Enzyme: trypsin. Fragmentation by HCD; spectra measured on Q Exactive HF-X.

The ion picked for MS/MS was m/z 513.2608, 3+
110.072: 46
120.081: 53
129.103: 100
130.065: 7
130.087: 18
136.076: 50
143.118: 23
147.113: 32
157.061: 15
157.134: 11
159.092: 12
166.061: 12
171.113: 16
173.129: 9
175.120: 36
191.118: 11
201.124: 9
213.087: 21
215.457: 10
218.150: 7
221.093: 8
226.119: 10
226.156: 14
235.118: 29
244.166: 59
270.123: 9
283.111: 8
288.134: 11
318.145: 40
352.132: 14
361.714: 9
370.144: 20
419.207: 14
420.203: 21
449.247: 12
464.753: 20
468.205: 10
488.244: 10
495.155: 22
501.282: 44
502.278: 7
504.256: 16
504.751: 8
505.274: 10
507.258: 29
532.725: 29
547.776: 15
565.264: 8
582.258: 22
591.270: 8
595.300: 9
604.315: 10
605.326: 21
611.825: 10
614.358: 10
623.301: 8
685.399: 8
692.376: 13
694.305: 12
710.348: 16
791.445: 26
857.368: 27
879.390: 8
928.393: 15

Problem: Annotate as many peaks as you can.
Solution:
  147.113 y1
  244.166 y2
  361.714 y6^2+
  547.776 y10^2+
  611.825 y11^2+
  591.270 b10^2+
  129.103 y1-H2O
  130.087 y1-NH3
  226.156 y2-H2O
  468.205 b8-H2O^2+
  532.725 b9-H2O^2+
  582.258 b10-H2O^2+
  288.134 a2
  507.258 precursor-H2O^3+
  110.072 imm(H)
  159.092 imm(W)

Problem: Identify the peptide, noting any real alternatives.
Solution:
* EWKDGEAHEVLPK - 0.99

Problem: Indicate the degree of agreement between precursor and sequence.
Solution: Taking 513.2597 as the calculated m/z, the error equals +2.2 ppm.

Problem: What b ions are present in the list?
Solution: b10.

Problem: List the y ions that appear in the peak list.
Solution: y1, y2, y6, y10 and y11.